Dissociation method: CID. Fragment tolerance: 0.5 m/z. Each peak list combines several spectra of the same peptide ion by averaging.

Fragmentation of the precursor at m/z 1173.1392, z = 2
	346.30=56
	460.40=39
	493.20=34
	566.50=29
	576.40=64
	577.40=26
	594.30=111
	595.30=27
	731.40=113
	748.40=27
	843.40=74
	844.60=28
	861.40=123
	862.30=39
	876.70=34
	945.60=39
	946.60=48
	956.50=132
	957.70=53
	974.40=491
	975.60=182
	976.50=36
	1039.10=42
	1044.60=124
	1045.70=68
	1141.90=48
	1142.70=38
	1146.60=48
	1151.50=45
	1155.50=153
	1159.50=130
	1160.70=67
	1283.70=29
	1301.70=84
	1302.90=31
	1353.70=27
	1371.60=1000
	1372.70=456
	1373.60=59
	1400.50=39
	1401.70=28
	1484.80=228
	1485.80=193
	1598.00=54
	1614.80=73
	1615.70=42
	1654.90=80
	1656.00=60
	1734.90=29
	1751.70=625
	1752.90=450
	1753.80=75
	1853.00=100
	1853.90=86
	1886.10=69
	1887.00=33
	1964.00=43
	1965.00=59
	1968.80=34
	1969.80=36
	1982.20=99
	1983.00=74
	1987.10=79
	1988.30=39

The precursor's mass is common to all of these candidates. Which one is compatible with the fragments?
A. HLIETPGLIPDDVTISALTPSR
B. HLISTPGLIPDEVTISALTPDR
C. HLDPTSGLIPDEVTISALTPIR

Chosen: A (HLIETPGLIPDDVTISALTPSR). How many b and y ions does each candidate match? 24 for A, 2 for B and 1 for C.

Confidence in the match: 0.99
Fragment matches: 346.30 [b3-H2O], 460.40 [y4], 493.20 [b4], 576.40 [b5-H2O], 577.40 [b5-H2O iso1], 594.30 [b5], 595.30 [b5 iso1], 731.40 [y7], 748.40 [b7], 843.40 [b8-H2O], 861.40 [b8], 862.30 [b8 iso1], 876.70 [y17 2+], 945.60 [y9], 946.60 [a9], 956.50 [b9-H2O], 974.40 [b9], 975.60 [b9 iso1], 1039.10 [y20-H2O 2+], 1044.60 [y10], 1045.70 [y10 iso1], 1159.50 [y11], 1160.70 [y11 iso1], 1283.70 [b12-H2O], 1301.70 [b12], 1353.70 [y13-H2O], 1371.60 [y13], 1372.70 [y13 iso1], 1484.80 [y14], 1485.80 [y14 iso1], 1598.00 [y15], 1614.80 [b15], 1615.70 [b15 iso1], 1654.90 [y16], 1656.00 [y16 iso1], 1734.90 [y17-NH3], 1751.70 [y17], 1853.00 [y18], 1853.90 [y18 iso1], 1886.10 [b18], 1887.00 [b18 iso1], 1964.00 [y19-H2O], 1965.00 [y19-NH3], 1982.20 [y19], 1983.00 [y19 iso1], 1987.10 [b19]